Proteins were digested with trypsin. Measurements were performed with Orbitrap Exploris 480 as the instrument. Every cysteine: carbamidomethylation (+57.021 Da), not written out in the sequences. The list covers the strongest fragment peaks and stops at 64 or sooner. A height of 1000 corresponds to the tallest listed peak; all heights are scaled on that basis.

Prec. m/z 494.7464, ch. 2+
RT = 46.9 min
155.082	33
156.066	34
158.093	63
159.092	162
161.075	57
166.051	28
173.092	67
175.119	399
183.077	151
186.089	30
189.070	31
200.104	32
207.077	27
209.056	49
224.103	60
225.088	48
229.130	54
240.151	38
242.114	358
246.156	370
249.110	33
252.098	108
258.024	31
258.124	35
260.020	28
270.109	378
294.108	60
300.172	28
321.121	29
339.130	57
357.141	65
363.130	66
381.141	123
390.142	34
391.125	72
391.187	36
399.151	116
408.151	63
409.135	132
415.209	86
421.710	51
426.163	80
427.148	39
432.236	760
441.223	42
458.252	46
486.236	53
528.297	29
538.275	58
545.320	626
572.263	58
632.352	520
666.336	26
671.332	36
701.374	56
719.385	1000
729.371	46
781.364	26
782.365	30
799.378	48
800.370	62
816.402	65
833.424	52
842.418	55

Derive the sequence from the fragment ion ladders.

At charge 2+, a precursor m/z of 494.7464 gives a neutral mass of 987.478 Da.

y ladder, read from the C-terminal end, beginning with water plus a proton (19.018):
y1 175.119: +156.101 = R
y2 246.156: +71.037 = A
y3 432.236: +186.080 = W
y4 545.320: +113.084 = L/I
y5 632.352: +87.032 = S
y6 719.385: +87.033 = S
y7 833.424: +114.039 = N
What is left from the last y ion to MH+: 155.06 = E with the terminal +26.02

The b-ion series, read from the N-terminus, with a start of 1.007 (one proton):
b1 156.066: +155.059 = E with the terminal +26.02
b2 270.109: +114.043 = N
b3 357.141: +87.032 = S

(+26.02)-ENSSLWAR matches; calculated mass 987.477 Da. The ladders do not distinguish L from I.

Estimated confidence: 0.90
Peaks accounted for:
m/z 156.066: b1
m/z 158.093: y1-NH3
m/z 159.092: immonium W
m/z 175.119: y1
m/z 229.130: y2-NH3
m/z 242.114: a2
m/z 246.156: y2
m/z 252.098: b2-H2O
m/z 258.124: int WA
m/z 270.109: b2
m/z 300.172: int LW
m/z 339.130: b3-H2O
m/z 357.141: b3
m/z 415.209: y3-NH3
m/z 426.163: b4-H2O
m/z 427.148: b4-NH3
m/z 432.236: y3
m/z 486.236: prec-NH3++
m/z 528.297: y4-NH3
m/z 545.320: y4
m/z 632.352: y5
m/z 701.374: y6-H2O
m/z 719.385: y6
m/z 816.402: y7-NH3
m/z 833.424: y7